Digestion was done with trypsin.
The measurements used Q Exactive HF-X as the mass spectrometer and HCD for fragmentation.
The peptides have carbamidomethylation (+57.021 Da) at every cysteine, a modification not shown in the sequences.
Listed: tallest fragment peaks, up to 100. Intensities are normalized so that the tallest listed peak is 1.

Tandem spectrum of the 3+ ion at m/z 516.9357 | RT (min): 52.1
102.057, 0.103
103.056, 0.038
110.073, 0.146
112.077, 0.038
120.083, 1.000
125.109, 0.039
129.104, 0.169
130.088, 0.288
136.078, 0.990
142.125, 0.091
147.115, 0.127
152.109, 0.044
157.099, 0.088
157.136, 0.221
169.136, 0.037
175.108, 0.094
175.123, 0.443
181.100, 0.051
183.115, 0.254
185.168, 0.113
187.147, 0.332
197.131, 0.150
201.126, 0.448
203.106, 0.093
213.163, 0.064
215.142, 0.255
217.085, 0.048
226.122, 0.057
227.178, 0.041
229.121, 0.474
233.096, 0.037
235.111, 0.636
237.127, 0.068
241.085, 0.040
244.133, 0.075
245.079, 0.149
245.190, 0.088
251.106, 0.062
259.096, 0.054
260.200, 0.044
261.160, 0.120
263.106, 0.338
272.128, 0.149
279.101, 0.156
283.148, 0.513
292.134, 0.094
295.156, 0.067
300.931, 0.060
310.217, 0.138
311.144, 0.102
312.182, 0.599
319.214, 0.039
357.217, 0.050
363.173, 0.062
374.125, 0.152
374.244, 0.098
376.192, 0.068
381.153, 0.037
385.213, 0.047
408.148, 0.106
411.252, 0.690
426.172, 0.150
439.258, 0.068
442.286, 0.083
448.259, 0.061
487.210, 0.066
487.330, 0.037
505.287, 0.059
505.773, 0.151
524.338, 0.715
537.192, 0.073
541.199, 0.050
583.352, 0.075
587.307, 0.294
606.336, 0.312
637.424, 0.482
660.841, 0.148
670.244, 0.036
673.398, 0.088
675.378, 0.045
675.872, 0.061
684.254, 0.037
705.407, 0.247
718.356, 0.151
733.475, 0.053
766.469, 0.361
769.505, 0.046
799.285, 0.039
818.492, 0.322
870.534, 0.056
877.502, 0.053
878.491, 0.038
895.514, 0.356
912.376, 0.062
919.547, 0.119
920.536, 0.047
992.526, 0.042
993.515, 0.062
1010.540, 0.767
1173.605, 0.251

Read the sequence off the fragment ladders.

The precursor at m/z 516.9357 with charge 3+ has a neutral mass of 1547.785 Da.

Series: y; read from: C-terminus; start: water plus a proton (19.018):
y1 175.123: +156.105 = R
y2 312.182: +137.059 = H
y3 411.252: +99.070 = V
y4 524.338: +113.086 = L/I
y5 637.424: +113.086 = L/I
y6 766.469: +129.045 = E
y7 895.514: +129.045 = E
y8 1010.540: +115.026 = D
y9 1173.605: +163.065 = Y
MH+ exceeds the last y ion by 375.19, corresponding to an open gap

b ladder (N-terminus first), start = proton (1.007):
b2 229.121: +228.114 = a gap consistent with D + L/I, or E + V
b3 376.192: +147.071 = F
b ion 912.376: +536.184 = an open gap

The steps fix {228.114}FYDEELLVHR, where a mass stands for residues that they leave open. L is written for L/I.

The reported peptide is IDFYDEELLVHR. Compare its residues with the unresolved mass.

ID weighs 228.111, for the gap of 228.114.
The peptide's calculated mass is 1547.762 Da.

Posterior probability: 0.99
Fragment ions:
- imm. F, 120.083
- imm. Y, 136.078
- y8, 1010.540
- y4, 524.338
- y3, 411.252
- int(DF-CO), 235.111
- y2, 312.182
- int(FY-CO), 283.148
- y5, 637.424
- b2, 229.121
- a2, 201.126
- y1, 175.123
- y6, 766.469
- y7, 895.514
- int(DF), 263.106
- y9²⁺, 587.307
- y9, 1173.605
- int(YD), 279.101
- int(DEE), 374.125
- y8²⁺, 505.773
- y11²⁺, 718.356
- int(DFY), 426.172
- int(DE), 245.079
- y10²⁺, 660.841
- imm. H, 110.073
- int(LV-CO), 185.168
- int(YDE), 408.148
- imm. E, 102.057
- int(FY), 311.144
- int(YDEE), 537.192
- y7-H2O²⁺, 439.258
- b3, 376.192
- y2-NH3, 295.156
- int(DEEL), 487.210
- int(LV), 213.163
- int(YD-CO), 251.106
- y8-NH3, 993.515
- b7, 912.376
- y7²⁺, 448.259
- int(EE), 259.096
- y7-H2O, 877.502
- int(DFYD), 541.199
- int(DE-CO), 217.085
- y8-H2O, 992.526
- int(LL), 227.178
- int(EE-H2O), 241.085
- y5²⁺, 319.214
- y7-NH3, 878.491
Further peaks fit a co-eluting peptide: LTLVTMNLK, charge 2, m/z 516.82; its peaks: y1 147.115, b2 215.142, y2 260.200, y3 374.244, y4 505.287, y5 606.336, y6 705.407, y7 818.492, y8 919.547